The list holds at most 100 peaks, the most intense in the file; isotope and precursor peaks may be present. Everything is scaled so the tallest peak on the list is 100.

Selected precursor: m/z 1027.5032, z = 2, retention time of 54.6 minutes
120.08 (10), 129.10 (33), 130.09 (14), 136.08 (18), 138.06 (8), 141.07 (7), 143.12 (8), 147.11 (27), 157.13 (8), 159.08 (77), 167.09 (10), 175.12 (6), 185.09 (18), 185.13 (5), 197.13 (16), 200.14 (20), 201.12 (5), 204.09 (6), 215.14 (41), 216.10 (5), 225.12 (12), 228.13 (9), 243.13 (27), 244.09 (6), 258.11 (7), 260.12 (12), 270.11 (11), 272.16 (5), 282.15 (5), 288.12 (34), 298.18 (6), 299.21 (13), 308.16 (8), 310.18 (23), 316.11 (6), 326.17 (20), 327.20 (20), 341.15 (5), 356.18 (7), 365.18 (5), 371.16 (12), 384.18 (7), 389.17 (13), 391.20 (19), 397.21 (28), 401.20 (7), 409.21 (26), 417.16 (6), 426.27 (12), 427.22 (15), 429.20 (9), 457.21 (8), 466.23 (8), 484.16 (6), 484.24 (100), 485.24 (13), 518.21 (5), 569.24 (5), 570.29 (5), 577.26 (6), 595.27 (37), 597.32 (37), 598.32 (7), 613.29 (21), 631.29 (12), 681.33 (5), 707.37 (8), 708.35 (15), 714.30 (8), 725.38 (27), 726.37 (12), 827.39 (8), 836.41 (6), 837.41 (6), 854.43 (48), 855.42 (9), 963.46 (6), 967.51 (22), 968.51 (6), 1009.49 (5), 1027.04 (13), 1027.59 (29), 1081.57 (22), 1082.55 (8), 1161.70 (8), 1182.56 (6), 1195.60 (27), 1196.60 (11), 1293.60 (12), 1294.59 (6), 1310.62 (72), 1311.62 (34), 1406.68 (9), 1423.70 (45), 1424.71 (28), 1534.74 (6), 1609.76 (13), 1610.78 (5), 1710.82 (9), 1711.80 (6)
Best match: ELTTE[Carbamidomethyl]IDNNIEQISSYK - probable
Elemental formula: C87H140N22O35; Share of listed intensity explained: 65%; Backbone bonds with an ion: 14 of 16; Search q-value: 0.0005; Source protein: Keratin, type I cytoskeletal 10 (KRT10, P13645); Position in protein: 346-362; Organism: Homo sapiens
Fragment ions: 147.11 y1, 310.18 y2, 397.21 y3, 484.24 y4, 597.32 y5, 725.38 y6, 854.43 y7, 967.51 y8, 1195.60 y10, 1310.62 y11, 1423.70 y12, 1609.76 y13, 1710.82 y14, 243.13 b2, 631.29 b5, 129.10 y1-H2O, 130.09 y1-NH3, 466.23 y4-H2O, 707.37 y6-H2O, 708.35 y6-NH3, 836.41 y7-H2O, 1293.60 y11-NH3, 1406.68 y12-NH3, 225.12 b2-H2O, 326.17 b3-H2O, 427.22 b4-H2O, 613.29 b5-H2O, 726.37 b6-H2O, 1182.56 b10-H2O, 215.14 a2, 200.14 int NI-CO, 201.12 int IS, 228.13 int NI, 258.11 int EQ, 260.12 int TE[Carbamidomethyl]-CO, 270.11 int TE[Carbamidomethyl]-H2O, 288.12 int TE[Carbamidomethyl], 371.16 int TTE[Carbamidomethyl]-H2O, 389.17 int TTE[Carbamidomethyl], 401.20 int TE[Carbamidomethyl]I, 457.21 int IDNN, 485.24 int NIEQ, 136.08 immonium Y, 837.41 y7-H2O iso1, 968.51 y8 iso1, 1196.60 y10 iso1, 1294.59 y11-NH3 iso1, 1311.62 y11 iso1, 1424.71 y12 iso1, 1610.78 y13 iso1

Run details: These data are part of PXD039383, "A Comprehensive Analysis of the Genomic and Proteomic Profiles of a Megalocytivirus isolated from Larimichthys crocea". The sample comes from Megalocytivirus sp. The sample: strain: FD201807; material: supernatant of virus-infected cells; genome: OQ475017. Digestion protease: trypsin. Which instrument and fragmentation? Q Exactive HF and HCD.